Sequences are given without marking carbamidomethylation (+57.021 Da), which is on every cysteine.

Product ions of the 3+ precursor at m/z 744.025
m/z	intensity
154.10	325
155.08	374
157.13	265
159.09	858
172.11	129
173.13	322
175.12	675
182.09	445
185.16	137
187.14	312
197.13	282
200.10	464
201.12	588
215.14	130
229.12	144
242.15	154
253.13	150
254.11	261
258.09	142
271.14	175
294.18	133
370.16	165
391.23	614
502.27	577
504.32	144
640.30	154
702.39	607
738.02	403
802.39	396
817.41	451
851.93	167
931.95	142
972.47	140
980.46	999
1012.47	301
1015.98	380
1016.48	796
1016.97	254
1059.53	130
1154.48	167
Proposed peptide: QAAPCVLFFDELDSIAQQR with a sodium ion in place of a proton (+21.982 Da); the site is not settled
Est. probability: 0.90
Species: Phaeodactylum tricornutum
Annotated peaks:
154.10	325	?
155.08	374	?
157.13	265	?
159.09	858	?
172.11	129	a2
173.13	322	int(SI-CO)
175.12	675	y1
182.09	445	b2-H2O
185.16	137	?
187.14	312	?
197.13	282	?
200.10	464	b2
201.12	588	int(SI)
215.14	130	?
229.12	144	int(LD)
242.15	154	?
253.13	150	b3-H2O
254.11	261	b3-NH3
258.09	142	int(PC)
271.14	175	b3
294.18	133	?
370.16	165	?
391.23	614	?
502.27	577	y4
504.32	144	?
640.30	154	?
702.39	607	y6
738.02	403	parent-H2O+++
802.39	396	y13++
817.41	451	y7
851.93	167	y14++
931.95	142	y15++
972.47	140	?
980.46	999	y16++
1012.47	301	?
1015.98	380	y17++
1016.48	796	y17++ isotope
1016.97	254	?
1059.53	130	y9
1154.48	167	b10-NH3

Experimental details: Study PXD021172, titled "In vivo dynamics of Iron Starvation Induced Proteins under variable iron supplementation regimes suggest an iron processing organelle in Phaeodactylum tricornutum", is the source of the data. Source organism: Phaeodactylum tricornutum. The sample: material: cells. The digesting enzyme was trypsin. The instrument in this experiment was Q Exactive Plus.